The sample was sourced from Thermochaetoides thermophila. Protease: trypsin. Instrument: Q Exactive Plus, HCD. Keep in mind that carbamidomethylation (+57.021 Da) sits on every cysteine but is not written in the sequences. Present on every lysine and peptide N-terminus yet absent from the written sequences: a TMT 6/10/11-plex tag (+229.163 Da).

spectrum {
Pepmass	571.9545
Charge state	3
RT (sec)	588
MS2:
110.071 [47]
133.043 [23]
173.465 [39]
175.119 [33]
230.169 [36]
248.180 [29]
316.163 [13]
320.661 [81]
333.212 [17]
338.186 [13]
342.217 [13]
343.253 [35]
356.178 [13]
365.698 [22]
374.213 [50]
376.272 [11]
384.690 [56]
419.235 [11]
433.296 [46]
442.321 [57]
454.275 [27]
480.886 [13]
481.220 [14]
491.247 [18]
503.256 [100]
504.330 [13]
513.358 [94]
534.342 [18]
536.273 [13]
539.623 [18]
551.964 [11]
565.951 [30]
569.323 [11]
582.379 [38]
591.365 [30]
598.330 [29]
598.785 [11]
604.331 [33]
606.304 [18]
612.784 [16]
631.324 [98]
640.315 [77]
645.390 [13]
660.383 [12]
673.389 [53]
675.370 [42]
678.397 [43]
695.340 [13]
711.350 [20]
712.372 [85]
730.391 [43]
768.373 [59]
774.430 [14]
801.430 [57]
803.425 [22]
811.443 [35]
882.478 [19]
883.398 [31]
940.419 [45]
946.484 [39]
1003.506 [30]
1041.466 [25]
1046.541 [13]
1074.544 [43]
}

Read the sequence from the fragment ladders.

The precursor is at m/z 571.9545, its charge is 3+, and its neutral mass is 1712.842 Da.

y series, C-terminal end first, starting from the mass of water plus a proton (19.018):
y1 175.119: +156.101 = R
y3 374.213: +199.094 = perhaps A + Q (order unknown)
y4 503.256: +129.043 = maybe E
y5 640.315: +137.059 = H
y6 711.350: +71.035 = A
y7 768.373: +57.023 = G
y8 883.398: +115.025 = D
y9 940.419: +57.021 = G
y10 1041.466: +101.047 = T
Between the last y ion and the whole peptide (MH+): 672.38 = unidentified residues

With a proton (1.007) as the starting point, the b ladder from the N-terminus reads:
b1 343.253: +342.246 = L/I with the terminal +229.16
b2 442.321: +99.068 = V
b3 513.358: +71.037 = A
b4 673.389: +160.031 = C(+57.02)
b5 774.430: +101.041 = T
b7 946.484: +172.054 = perhaps D + G (order unknown)
b8 1003.506: +57.022 = G
b9 1074.544: +71.038 = A

Result: LVACTGDGAH<129.043><199.094>R, incomplete where a mass is shown. Each L may be isoleucine.

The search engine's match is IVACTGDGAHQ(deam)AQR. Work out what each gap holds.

Gap 129.043 -> Q(deam) (129.043)
Gap 199.094 -> AQ (199.096)
Peptide mass: 1712.847 Da (calculated).

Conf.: 0.95
Lower-ranked matches: IVACTGDGAHQAQ(deam)R 0.05
Ion assignments (first sequence):
175.12: y1
374.21: y3
503.26: y4
640.32: y5
320.66: y5^2+
711.35: y6
356.18: y6^2+
768.37: y7
384.69: y7^2+
883.40: y8
940.42: y9
1041.47: y10
343.25: b1
442.32: b2
513.36: b3
673.39: b4
774.43: b5
946.48: b7
1003.51: b8
1074.54: b9
606.30: b10^2+
645.39: a4
1046.54: a9
565.95: precursor-H2O^3+
110.07: imm H
133.04: imm C(cam)
230.17: intact tag